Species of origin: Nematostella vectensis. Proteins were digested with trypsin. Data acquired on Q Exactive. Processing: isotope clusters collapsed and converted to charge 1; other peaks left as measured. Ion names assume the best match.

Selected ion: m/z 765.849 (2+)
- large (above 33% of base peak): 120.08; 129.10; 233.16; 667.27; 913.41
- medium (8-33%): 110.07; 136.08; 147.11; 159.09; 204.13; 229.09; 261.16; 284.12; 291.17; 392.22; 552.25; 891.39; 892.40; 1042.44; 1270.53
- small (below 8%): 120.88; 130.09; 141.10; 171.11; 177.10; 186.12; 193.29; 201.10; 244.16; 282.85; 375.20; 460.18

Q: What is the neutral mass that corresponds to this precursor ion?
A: By the relation M = (m/z − 1.00728) × 2, M is 1529.683 Da.

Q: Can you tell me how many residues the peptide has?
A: 13 residues long.

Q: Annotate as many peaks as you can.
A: 147.11 [y1] | 204.13 [y2] | 291.17 [y3] | 392.22 [y4] | 552.25 [y5] | 667.27 [y6] | 913.41 [y8] | 1042.44 [y9] | 1270.53 [y11] | 261.16 [b2] | 375.20 [b3] | 129.10 [y1-H2O] | 130.09 [y1-NH3] | 186.12 [y2-H2O] | 233.16 [a2] | 201.10 [int. NN-CO] | 229.09 [int. NN] | 120.08 [immonium F]

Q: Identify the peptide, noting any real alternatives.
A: FINNEFVDC[Carbamidomethyl]TSGK
P(correct): 99%

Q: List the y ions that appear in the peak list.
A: y1, y2, y3, y4, y5, y6, y8, y9 and y11.

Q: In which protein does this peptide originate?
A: Aldehyde dehydrogenase domain-containing protein (NEMVEDRAFT_v1g181421, A7RSB4), residues 19 to 31; number of other genes with the same peptide: 1.